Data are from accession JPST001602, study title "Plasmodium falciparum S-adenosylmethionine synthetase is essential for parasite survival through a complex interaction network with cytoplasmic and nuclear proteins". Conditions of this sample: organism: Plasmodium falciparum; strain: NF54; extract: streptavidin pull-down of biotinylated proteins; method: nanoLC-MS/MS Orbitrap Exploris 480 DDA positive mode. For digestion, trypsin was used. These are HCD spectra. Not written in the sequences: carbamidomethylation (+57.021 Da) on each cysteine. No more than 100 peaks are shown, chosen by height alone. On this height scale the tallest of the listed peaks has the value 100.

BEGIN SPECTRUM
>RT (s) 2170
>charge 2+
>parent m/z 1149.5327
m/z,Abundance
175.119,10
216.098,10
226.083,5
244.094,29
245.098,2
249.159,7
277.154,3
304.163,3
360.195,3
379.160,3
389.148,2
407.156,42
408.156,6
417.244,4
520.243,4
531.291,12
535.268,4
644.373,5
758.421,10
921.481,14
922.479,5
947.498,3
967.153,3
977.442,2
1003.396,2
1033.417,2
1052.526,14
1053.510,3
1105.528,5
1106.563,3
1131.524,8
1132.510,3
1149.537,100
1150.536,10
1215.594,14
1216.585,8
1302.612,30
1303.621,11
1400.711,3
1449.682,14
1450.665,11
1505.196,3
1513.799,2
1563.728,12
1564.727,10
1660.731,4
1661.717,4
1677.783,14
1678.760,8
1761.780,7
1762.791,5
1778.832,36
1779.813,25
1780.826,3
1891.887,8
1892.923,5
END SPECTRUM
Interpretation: NEYITNNFSYMYNINLER [very high, 99%]
PTMs: none
Monoisotopic mass: 2297.0423 Da
Precursor error: +3.7 ppm
Matched intensity: 79%
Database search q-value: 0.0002
Neutral mass: 2297.051 Da
Ions assigned:
1149.537,prec++
407.156,b3
1778.832,y14
1302.612,y10
244.094,b2
1449.682,y11
1215.594,y9
1677.783,y13
921.481,y7
1052.526,y8
1563.728,y12
531.291,y4
1303.621,y10 M+1
175.119,y1
758.421,y6
1564.727,y12 M+1
216.098,a2
1891.887,y15
1761.780,y14-NH3
249.159,int. YI-CO
408.156,b3 M+1
644.373,y5
922.479,y7 M+1
1762.791,y14-NH3 M+1
226.083,b2-H2O
520.243,b4
417.244,y3
1660.731,y13-NH3
277.154,int. YI
379.160,a3
304.163,y2
245.098,b2 M+1
389.148,b3-H2O